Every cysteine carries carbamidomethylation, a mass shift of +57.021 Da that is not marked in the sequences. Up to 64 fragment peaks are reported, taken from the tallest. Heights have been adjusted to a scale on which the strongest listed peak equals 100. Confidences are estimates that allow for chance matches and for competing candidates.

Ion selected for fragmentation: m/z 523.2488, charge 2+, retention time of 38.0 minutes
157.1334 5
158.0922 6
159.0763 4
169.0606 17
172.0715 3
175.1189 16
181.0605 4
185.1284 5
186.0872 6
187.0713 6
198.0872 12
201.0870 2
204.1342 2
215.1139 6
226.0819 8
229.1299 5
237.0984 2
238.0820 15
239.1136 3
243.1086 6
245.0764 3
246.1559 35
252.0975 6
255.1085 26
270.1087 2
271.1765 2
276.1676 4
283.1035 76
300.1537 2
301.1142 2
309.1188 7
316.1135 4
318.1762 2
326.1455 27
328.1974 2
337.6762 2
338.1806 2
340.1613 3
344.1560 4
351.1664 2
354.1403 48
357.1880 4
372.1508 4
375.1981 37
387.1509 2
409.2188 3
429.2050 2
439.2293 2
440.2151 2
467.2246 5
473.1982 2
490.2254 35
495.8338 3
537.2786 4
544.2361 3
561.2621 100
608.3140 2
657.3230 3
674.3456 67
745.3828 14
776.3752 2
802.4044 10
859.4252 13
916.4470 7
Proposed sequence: EGGGALADEAR - 0.99
Precursor error: -0.5 ppm
Intensity explained: 79%
Protein: Sarcosine oxidase, alpha subunit family (SPO2345, Q5LQY7)
Protein positions: 357-367
Observed mass: 1044.483 Da
Peaks accounted for: 175.1189 [y_1] | 246.1559 [y_2] | 375.1981 [y_3] | 490.2254 [y_4] | 561.2621 [y_5] | 674.3456 [y_6] | 337.6762 [y_6²⁺] | 745.3828 [y_7] | 802.4044 [y_8] | 859.4252 [y_9] | 916.4470 [y_10] | 187.0713 [b_2] | 301.1142 [b_4] | 372.1508 [b_5] | 158.0922 [y_1-NH3] | 229.1299 [y_2-NH3] | 357.1880 [y_3-H2O] | 473.1982 [y_4-NH3] | 544.2361 [y_5-NH3] | 657.3230 [y_6-NH3] | 169.0606 [b_2-H2O] | 226.0819 [b_3-H2O] | 283.1035 [b_4-H2O] | 354.1403 [b_5-H2O] | 467.2246 [b_6-H2O] | 159.0763 [a_2] | 344.1560 [a_5] | 157.1334 [internal AL-CO] | 172.0715 [internal GGG] | 185.1284 [internal AL] | 186.0872 [internal GGA] | 201.0870 [internal EA] | 243.1086 [internal GGGA] | 245.0764 [internal DE] | 300.1537 [internal LAD] | 316.1135 [internal ADE] | 387.1509 [internal ADEA]
Apparently also in the isolation window: HTVAQANATLDENGK/3 at m/z 523.59, with 204.1342 [y_2] | 239.1136 [b_2] | 318.1762 [y_3] | 338.1806 [b_3] | 409.2188 [b_4] | 537.2786 [b_5] | 608.3140 [b_6] | 776.3752 [y_7]

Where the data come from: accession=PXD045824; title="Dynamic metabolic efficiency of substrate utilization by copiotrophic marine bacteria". Organisms in this study: Alteromonas macleodii and Ruegeria pomeroyi DSS-3. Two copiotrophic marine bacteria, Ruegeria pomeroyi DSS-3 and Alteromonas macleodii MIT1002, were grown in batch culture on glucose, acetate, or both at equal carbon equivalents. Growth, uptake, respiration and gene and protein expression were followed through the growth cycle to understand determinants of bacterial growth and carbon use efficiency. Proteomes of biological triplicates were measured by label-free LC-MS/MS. Sample conditions: strain: DSS-3; material: cells; medium: glucose + acetate. Proteolysis: trypsin. The mass spectrometer used for acquisition was Orbitrap Fusion.